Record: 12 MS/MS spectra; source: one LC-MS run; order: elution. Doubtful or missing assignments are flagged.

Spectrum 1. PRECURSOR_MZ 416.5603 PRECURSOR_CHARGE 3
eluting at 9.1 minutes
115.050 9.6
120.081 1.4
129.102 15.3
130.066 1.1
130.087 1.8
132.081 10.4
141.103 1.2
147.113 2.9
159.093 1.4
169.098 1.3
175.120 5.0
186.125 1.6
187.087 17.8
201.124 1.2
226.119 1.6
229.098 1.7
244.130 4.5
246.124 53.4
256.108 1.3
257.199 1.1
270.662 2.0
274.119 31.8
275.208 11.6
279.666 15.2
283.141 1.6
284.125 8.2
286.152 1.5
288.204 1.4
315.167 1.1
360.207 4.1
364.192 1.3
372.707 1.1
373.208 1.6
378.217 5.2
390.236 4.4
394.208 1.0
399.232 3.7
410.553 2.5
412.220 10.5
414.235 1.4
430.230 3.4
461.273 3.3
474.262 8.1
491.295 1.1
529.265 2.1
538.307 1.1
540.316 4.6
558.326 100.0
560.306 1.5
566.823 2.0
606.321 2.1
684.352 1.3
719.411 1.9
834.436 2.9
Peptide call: DGKIDIDRTSK [0.90]
Matched intensity: 17%; Bond coverage: 8 of 10; Source protein: Solute-binding protein/glutamate receptor:ATP/GTP-binding site motif A (P-loop):GTP-binding protein, HSR1-related:GTP-binding (MMP1334, Q6LXL6); Taxon: Methanococcus maripaludis
Labelled peaks:
- 147.113: y1
- 491.295: y4
- 606.321: y5
- 719.411: y6
- 360.207: y6++
- 834.436: y7
- 474.262: y8++
- 538.307: y9++
- 566.823: y10++
- 378.217: y10+++
- 414.235: b4
- 529.265: b5
- 129.102: y1-H2O
- 130.087: y1-NH3
- 159.093: y3-H2O++
- 283.141: b3-H2O
- 284.125: b3-NH3
- 410.553: precursor-H2O+++

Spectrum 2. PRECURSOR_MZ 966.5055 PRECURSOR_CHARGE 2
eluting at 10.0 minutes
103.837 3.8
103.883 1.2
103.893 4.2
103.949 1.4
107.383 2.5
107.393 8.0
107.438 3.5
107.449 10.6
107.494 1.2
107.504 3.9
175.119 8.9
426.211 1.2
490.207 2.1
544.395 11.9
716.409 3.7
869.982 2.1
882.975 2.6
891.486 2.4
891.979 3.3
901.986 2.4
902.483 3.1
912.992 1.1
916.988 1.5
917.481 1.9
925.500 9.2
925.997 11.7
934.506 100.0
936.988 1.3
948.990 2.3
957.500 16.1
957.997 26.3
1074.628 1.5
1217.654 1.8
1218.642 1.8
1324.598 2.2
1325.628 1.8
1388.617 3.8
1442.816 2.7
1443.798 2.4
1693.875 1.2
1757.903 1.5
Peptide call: EM[+15.9949]GRPAAETQVSDKIKR [0.90]
Matched intensity: 67%; Bond coverage: 5 of 16; Source protein: Small ribosomal subunit protein eS8 (rps8e, P61300); Taxon: Methanococcus maripaludis
Labelled peaks:
- 175.119: y1
- 544.395: y4
- 1074.628: y9
- 1442.816: y13
- 901.986: y16++
- 490.207: b4
- 1388.617: b13
- 1757.903: b16
- 869.982: y16-CH4SO++
- 426.211: b4-CH4SO
- 934.506: precursor-CH4SO++
- 957.500: precursor-H2O++
- 957.997: precursor-NH3++
- 902.483: y16++ iso1

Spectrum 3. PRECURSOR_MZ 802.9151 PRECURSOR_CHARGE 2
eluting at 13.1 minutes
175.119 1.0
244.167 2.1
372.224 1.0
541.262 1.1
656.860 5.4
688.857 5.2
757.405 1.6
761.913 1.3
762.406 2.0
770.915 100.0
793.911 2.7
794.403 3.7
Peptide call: LDRNTGNGM[+15.9949]SIVVGR [0.60]
Labelled peaks:
- 175.119: y1
- 688.857: y13++
- 656.860: y13-CH4SO++
- 770.915: precursor-CH4SO++
- 793.911: precursor-H2O++
- 794.403: precursor-NH3++

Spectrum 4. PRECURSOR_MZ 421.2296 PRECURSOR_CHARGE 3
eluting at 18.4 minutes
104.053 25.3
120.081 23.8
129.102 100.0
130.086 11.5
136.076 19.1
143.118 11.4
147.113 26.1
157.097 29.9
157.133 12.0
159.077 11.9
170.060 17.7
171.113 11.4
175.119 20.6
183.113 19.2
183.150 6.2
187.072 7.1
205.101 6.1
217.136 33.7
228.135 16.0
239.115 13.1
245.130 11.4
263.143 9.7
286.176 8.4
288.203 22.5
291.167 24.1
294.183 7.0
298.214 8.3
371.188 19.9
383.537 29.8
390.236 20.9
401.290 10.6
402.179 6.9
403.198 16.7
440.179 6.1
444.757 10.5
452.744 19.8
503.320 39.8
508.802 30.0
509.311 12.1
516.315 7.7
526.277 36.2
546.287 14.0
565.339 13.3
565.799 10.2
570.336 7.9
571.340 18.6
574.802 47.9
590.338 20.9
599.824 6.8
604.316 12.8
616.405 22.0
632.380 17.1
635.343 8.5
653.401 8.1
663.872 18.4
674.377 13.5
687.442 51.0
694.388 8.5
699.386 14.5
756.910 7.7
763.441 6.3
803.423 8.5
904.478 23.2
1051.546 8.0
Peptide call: IPFTEKEELR [0.90]
Matched intensity: 25%; Bond coverage: 8 of 9; Source protein: Coenzyme F390 synthetase (MMP0314, Q6M0F7); Taxon: Methanococcus maripaludis
Labelled peaks:
- 175.119: y1
- 288.203: y2
- 546.287: y4
- 674.377: y5
- 803.423: y6
- 904.478: y7
- 452.744: y7++
- 1051.546: y8
- 526.277: y8++
- 574.802: y9++
- 383.537: y9+++
- 565.799: y9-H2O++
- 183.150: a2
- 120.081: immonium F

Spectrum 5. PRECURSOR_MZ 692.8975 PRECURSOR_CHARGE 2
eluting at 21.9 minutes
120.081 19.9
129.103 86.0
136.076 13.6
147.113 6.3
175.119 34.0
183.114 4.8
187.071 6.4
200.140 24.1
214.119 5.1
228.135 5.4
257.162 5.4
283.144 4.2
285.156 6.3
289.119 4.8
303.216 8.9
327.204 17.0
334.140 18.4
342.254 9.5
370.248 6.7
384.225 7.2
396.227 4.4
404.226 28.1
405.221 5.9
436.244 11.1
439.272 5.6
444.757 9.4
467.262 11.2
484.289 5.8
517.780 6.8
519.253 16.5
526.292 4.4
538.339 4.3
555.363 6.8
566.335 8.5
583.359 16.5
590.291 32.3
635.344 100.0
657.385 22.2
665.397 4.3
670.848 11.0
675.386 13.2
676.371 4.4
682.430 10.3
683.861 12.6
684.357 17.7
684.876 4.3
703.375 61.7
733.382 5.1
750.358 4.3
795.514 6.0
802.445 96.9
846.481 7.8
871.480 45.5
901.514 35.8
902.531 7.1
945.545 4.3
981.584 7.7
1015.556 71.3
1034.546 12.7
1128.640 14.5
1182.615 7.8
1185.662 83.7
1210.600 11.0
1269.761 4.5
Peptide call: AKGLNVVLADTAGR [0.90]
Matched intensity: 57%; Bond coverage: 11 of 13; Source protein: Signal recognition particle receptor FtsY (ftsY, Q6LZE6); Taxon: Methanococcus maripaludis
Labelled peaks:
- 175.119: y1
- 404.226: y4
- 519.253: y5
- 590.291: y6
- 703.375: y7
- 802.445: y8
- 901.514: y9
- 1015.556: y10
- 1128.640: y11
- 1185.662: y12
- 657.385: y13++
- 200.140: b2
- 257.162: b3
- 370.248: b4
- 484.289: b5
- 583.359: b6
- 682.430: b7
- 795.514: b8
- 981.584: b10
- 183.114: b2-NH3
- 467.262: b5-NH3
- 566.335: b6-NH3
- 665.397: b7-NH3
- 555.363: a6
- 187.071: int AD
- 214.119: int NV
- 228.135: int LN
- 285.156: int GLN
- 327.204: int LNV
- 384.225: int GLNV

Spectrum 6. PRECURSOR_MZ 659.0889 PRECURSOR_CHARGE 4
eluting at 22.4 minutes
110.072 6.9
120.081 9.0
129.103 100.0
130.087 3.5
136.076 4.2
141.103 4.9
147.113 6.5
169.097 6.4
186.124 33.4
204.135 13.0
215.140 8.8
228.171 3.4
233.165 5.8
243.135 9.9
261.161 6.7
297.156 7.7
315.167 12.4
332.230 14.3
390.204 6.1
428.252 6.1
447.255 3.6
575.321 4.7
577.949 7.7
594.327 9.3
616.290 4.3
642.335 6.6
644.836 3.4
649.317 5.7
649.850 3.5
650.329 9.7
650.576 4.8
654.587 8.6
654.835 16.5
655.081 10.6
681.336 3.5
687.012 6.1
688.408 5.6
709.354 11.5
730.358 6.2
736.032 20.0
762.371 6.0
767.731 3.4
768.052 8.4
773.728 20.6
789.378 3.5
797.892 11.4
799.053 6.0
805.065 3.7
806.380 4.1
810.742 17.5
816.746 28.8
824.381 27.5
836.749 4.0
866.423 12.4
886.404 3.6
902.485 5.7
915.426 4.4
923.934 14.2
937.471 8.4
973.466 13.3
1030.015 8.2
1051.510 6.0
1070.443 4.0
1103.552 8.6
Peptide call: GKELFLVDHAEKSQNLDDFDKGK [0.99]
Matched intensity: 88%; Bond coverage: 19 of 22; Source protein: inorganic diphosphatase (ppaC, Q6M0Q0); Taxon: Methanococcus maripaludis
Labelled peaks:
- 147.113: y1
- 204.135: y2
- 332.230: y3
- 447.255: y4
- 594.327: y5
- 709.354: y6
- 824.381: y7
- 937.471: y8
- 1051.510: y9
- 762.371: y13++
- 797.892: y14++
- 866.423: y15++
- 577.949: y15+++
- 923.934: y16++
- 616.290: y16+++
- 973.466: y17++
- 649.317: y17+++
- 1030.015: y18++
- 687.012: y18+++
- 1103.552: y19++
- 736.032: y19+++
- 773.728: y20+++
- 816.746: y21+++
- 644.836: y22++++
- 186.124: b2
- 315.167: b3
- 428.252: b4
- 575.321: b5
- 688.408: b6
- 642.335: b17+++
- 810.742: b21+++
- 129.103: y1-H2O
- 130.087: y1-NH3
- 806.380: y7-H2O
- 789.378: y14-NH3++
- 915.426: y16-NH3++
- 169.097: b2-NH3
- 297.156: b3-H2O
- 654.587: precursor-H2O++++
- 654.835: precursor-NH3++++
- 215.140: int EL-CO
- 233.165: int LF-CO
- 243.135: int EL
- 261.161: int LF
- 390.204: int ELF
- 110.072: immonium H
- 120.081: immonium F
- 655.081: precursor-NH3++++ iso1

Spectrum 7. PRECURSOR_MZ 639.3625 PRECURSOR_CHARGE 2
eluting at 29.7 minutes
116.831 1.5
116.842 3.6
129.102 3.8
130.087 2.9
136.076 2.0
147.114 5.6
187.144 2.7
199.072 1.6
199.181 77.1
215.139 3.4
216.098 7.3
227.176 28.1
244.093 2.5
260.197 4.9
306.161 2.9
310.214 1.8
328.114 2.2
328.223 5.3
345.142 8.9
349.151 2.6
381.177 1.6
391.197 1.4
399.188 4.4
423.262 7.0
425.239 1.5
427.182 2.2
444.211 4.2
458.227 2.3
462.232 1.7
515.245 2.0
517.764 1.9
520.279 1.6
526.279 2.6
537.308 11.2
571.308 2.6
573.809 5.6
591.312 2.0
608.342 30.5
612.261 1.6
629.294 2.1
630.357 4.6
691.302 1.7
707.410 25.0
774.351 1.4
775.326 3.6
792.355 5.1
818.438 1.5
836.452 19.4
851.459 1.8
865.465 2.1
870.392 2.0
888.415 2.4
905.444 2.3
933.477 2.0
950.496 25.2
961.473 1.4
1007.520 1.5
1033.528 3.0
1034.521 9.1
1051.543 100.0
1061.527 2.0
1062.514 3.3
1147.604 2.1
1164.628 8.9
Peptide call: IITNEVANYLK [0.99]
Matched intensity: 89%; Bond coverage: 10 of 10; Source protein: Pyruvate carboxylase subunit B (pycB, Q6M0D1); Taxon: Methanococcus maripaludis
Labelled peaks:
- 147.114: y1
- 260.197: y2
- 423.262: y3
- 537.308: y4
- 608.342: y5
- 707.410: y6
- 836.452: y7
- 950.496: y8
- 1051.543: y9
- 526.279: y9++
- 1164.628: y10
- 227.176: b2
- 328.223: b3
- 571.308: b5
- 129.102: y1-H2O
- 130.087: y1-NH3
- 520.279: y4-NH3
- 591.312: y5-NH3
- 818.438: y7-H2O
- 933.477: y8-NH3
- 1033.528: y9-H2O
- 1034.521: y9-NH3
- 517.764: y9-NH3++
- 1147.604: y10-NH3
- 573.809: y10-H2O++
- 310.214: b3-H2O
- 425.239: b4-NH3
- 199.181: a2
- 630.357: precursor-H2O++
- 187.144: int IT-CO
- 215.139: int IT
- 216.098: int TN
- 244.093: int NE
- 345.142: int TNE
- 349.151: int ANY
- 391.197: int NYL
- 444.211: int TNEV
- 458.227: int ITNE
- 462.232: int ANYL
- 136.076: immonium Y

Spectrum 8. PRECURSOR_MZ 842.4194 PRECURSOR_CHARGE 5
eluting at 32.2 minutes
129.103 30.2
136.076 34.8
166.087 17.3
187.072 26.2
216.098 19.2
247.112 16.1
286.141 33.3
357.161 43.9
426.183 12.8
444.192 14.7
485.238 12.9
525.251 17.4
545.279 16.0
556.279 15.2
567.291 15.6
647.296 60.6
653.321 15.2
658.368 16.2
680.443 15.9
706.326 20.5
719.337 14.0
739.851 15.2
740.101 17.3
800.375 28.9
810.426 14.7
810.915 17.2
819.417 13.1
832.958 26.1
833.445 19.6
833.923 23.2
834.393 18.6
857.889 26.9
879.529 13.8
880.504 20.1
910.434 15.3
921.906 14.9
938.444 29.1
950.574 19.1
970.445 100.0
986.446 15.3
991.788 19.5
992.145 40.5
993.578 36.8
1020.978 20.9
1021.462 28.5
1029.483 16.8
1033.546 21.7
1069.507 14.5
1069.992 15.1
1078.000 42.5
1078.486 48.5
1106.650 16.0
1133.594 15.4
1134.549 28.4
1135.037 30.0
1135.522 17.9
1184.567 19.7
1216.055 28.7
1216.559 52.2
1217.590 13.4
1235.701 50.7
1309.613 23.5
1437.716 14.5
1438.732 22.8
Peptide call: DAVAQAKPVLLEPMQSVYINTPQDYMGDGM[+15.9949]KEINNRR [0.98]
Matched intensity: 56%; Bond coverage: 19 of 36; Source protein: Elongation factor 2 (fusA, Q6LXI2); Taxon: Methanococcus maripaludis
Labelled peaks:
- 1133.594: y9
- 567.291: y9++
- 653.321: y11++
- 800.375: y13++
- 857.889: y14++
- 921.906: y15++
- 970.445: y16++
- 647.296: y16+++
- 1020.978: y17++
- 1078.000: y18++
- 1134.549: y19++
- 1216.055: y20++
- 991.788: y25+++
- 819.417: y36^5
- 187.072: b2
- 286.141: b3
- 485.238: b5
- 556.279: b6
- 880.504: b9
- 993.578: b10
- 1106.650: b11
- 1235.701: b12
- 938.444: y16-CH4SO++
- 658.368: b13-NH3++
- 216.098: int QS
- 357.161: int PMQ
- 444.192: int PMQS
- 706.326: int PMQSVY
- 136.076: immonium Y
- 1216.559: y20++ iso1

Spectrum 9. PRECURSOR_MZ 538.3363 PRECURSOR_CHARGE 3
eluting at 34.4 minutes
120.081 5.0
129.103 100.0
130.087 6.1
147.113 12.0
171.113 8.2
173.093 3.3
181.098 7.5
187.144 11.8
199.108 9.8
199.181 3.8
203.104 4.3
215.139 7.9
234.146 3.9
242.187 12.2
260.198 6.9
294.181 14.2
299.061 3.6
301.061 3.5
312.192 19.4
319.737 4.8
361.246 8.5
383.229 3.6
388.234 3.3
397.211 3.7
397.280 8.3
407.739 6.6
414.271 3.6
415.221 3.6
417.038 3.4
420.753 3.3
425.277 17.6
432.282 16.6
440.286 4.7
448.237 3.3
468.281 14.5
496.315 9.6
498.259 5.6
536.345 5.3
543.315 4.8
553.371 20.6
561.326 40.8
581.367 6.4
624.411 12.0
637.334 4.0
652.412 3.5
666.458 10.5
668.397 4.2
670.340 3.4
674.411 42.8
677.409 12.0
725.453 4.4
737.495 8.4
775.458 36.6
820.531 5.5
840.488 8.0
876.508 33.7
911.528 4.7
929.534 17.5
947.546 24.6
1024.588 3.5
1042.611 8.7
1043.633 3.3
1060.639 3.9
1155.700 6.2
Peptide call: IKPTLIATTLEATIK [0.50]; alternatively IKPTLIATTLEATLK [0.50]
The I/L forms fit the peaks equally well.
Labelled peaks for the leading candidate:
- 147.113: y1
- 260.198: y2
- 361.246: y3
- 432.282: y4
- 561.326: y5
- 674.411: y6
- 775.458: y7
- 388.234: y7++
- 876.508: y8
- 947.546: y9
- 242.187: b2
- 440.286: b4
- 553.371: b5
- 666.458: b6
- 737.495: b7
- 677.409: b13++
- 129.103: y1-H2O
- 130.087: y1-NH3
- 414.271: y4-H2O
- 543.315: y5-H2O
- 929.534: y9-H2O
- 1042.611: y10-H2O
- 1155.700: y11-H2O
- 536.345: b5-NH3
- 820.531: b8-H2O
- 668.397: b13-H2O++
- 171.113: int PT-CO
- 173.093: int AT
- 181.098: int PT-H2O
- 187.144: int TL-CO
- 199.108: int PT
- 203.104: int TT
- 215.139: int TL
- 294.181: int PTL-H2O
- 312.192: int PTL
- 415.221: int TLEA
- 425.277: int PTLI
- 496.315: int PTLIA

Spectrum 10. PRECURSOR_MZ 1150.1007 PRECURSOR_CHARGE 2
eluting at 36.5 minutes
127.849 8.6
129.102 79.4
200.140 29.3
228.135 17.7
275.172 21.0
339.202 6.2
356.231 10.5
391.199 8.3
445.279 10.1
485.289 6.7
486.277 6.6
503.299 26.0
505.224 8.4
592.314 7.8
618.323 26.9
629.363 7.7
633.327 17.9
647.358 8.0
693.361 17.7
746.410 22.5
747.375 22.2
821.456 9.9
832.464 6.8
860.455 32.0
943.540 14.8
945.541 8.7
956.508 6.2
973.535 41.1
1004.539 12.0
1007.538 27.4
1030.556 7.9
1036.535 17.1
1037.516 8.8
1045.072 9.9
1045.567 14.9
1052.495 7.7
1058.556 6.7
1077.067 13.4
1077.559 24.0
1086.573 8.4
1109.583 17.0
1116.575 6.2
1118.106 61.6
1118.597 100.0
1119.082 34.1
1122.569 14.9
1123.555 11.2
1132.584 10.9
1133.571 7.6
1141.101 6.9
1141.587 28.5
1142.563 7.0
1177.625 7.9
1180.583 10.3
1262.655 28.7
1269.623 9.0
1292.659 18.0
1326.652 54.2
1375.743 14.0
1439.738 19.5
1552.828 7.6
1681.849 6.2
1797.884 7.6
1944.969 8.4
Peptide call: NLKFDELIGFDWKTM[+15.9949]GLKQ [0.99]
Matched intensity: 61%; Bond coverage: 16 of 18; Source protein: H(2)/formate:CoB-CoM heterodisulfide,ferredoxin reductase subunit C2 (hdrC2, Q6LYD7); Taxon: Methanococcus maripaludis
Labelled peaks:
- 275.172: y2
- 445.279: y4
- 592.314: y5
- 693.361: y6
- 821.456: y7
- 1007.538: y8
- 1122.569: y9
- 1269.623: y10
- 1326.652: y11
- 1439.738: y12
- 1552.828: y13
- 1681.849: y14
- 1036.535: y17++
- 228.135: b2
- 356.231: b3
- 503.299: b4
- 618.323: b5
- 747.375: b6
- 860.455: b7
- 973.535: b8
- 1030.556: b9
- 1177.625: b10
- 1292.659: b11
- 1077.067: b18++
- 629.363: y6-CH4SO
- 943.540: y8-CH4SO
- 1262.655: y11-CH4SO
- 1375.743: y12-CH4SO
- 1004.539: y17-CH4SO++
- 339.202: b3-NH3
- 485.289: b4-H2O
- 486.277: b4-NH3
- 956.508: b8-NH3
- 200.140: a2
- 832.464: a7
- 945.541: a8
- 1118.106: precursor-CH4SO++
- 1141.101: precursor-H2O++
- 1141.587: precursor-NH3++
- 391.199: int KFD

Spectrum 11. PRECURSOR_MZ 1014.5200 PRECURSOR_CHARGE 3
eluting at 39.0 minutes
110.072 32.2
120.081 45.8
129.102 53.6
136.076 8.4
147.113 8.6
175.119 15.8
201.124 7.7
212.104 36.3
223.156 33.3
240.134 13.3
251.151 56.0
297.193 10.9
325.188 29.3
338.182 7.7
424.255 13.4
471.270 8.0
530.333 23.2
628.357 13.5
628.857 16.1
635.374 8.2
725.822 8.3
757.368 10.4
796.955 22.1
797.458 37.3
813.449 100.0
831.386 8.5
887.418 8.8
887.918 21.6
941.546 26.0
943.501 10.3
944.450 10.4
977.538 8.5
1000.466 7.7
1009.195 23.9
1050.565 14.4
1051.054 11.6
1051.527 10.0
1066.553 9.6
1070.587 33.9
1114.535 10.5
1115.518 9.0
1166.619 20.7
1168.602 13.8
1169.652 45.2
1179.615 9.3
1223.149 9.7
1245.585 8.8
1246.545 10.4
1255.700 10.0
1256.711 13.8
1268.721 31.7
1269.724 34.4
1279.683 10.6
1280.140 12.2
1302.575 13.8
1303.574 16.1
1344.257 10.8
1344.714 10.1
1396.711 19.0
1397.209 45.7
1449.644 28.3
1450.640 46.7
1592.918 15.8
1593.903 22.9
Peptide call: HLSFGGGTWGGGMGFPNIVVEKPADEILR [0.90]
Matched intensity: 61%; Bond coverage: 13 of 28; Source protein: Thiamine thiazole synthase (thi4, Q6LXJ8); Taxon: Methanococcus maripaludis
Labelled peaks:
- 175.119: y1
- 530.333: y4
- 813.449: y7
- 941.546: y8
- 471.270: y8++
- 1070.587: y9
- 1169.652: y10
- 1268.721: y11
- 1592.918: y14
- 796.955: y14++
- 251.151: b2
- 338.182: b3
- 757.368: b8
- 1000.466: b10
- 1302.575: b14
- 1449.644: b15
- 887.418: b18++
- 223.156: a2
- 201.124: int LS
- 212.104: int PN
- 297.193: int KPA
- 325.188: int PNI
- 424.255: int PNIV
- 110.072: immonium H
- 120.081: immonium F
- 797.458: y14++ iso1
- 1269.724: y11 iso1
- 1303.574: b14 iso1
- 1450.640: b15 iso1

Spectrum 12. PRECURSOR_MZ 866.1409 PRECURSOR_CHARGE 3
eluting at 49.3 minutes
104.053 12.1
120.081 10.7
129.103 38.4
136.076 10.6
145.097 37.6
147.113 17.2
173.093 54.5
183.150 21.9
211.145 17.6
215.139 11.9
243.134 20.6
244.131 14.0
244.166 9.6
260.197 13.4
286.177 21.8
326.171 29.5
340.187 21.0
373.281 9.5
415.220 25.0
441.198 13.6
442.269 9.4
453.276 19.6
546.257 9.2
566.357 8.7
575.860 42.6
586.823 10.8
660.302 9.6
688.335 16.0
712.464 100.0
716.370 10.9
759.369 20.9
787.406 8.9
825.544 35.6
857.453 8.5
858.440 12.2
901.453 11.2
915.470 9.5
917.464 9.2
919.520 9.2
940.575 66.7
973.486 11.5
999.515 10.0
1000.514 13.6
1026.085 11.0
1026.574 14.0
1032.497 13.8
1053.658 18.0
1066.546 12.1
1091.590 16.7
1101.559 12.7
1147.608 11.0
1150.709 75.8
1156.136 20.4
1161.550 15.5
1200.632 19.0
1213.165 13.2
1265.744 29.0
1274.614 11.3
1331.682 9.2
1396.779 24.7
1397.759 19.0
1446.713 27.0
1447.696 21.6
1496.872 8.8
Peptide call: TAIEMNVVDKVMDPIDIPLEIIK [0.50]; alternatively TAIEMNVVDKVMDPLDIPLEIIK [0.50]
The I/L forms fit the peaks equally well.
Labelled peaks for the leading candidate:
- 147.113: y1
- 260.197: y2
- 373.281: y3
- 712.464: y6
- 825.544: y7
- 940.575: y8
- 1053.658: y9
- 1150.709: y10
- 575.860: y10++
- 1265.744: y11
- 1396.779: y12
- 919.520: y16++
- 1026.085: y18++
- 1091.590: y19++
- 1156.136: y20++
- 173.093: b2
- 286.177: b3
- 415.220: b4
- 546.257: b5
- 660.302: b6
- 759.369: b7
- 858.440: b8
- 1101.559: b10
- 1200.632: b11
- 1331.682: b12
- 1446.713: b13
- 129.103: y1-H2O
- 1147.608: y20-NH3++
- 145.097: a2
- 183.150: int PI-CO
- 211.145: int PI
- 215.139: int IE-CO
- 243.134: int IE
- 244.131: int DK
- 326.171: int DPI
- 340.187: int PLE
- 441.198: int DPID
- 442.269: int VVDK
- 566.357: int PLEII
- 104.053: immonium M

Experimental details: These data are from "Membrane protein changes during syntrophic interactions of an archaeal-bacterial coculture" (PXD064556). Species in the dataset: Nitratidesulfovibrio vulgaris str. Hildenborough and Methanococcus maripaludis S2. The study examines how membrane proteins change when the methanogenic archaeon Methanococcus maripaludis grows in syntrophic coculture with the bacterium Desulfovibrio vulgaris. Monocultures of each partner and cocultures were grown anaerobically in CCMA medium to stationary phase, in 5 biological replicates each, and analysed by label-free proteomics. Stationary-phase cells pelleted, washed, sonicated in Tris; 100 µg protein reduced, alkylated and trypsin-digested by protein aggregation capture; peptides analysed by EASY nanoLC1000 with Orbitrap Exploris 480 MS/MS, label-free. Sample conditions: treatment: monoculture; material: whole cells; medium: CCMA medium, anaerobic, 37 °C; time: stationary phase. Proteins were proteolysed with trypsin. How were the spectra acquired? On Orbitrap Exploris 480, using HCD.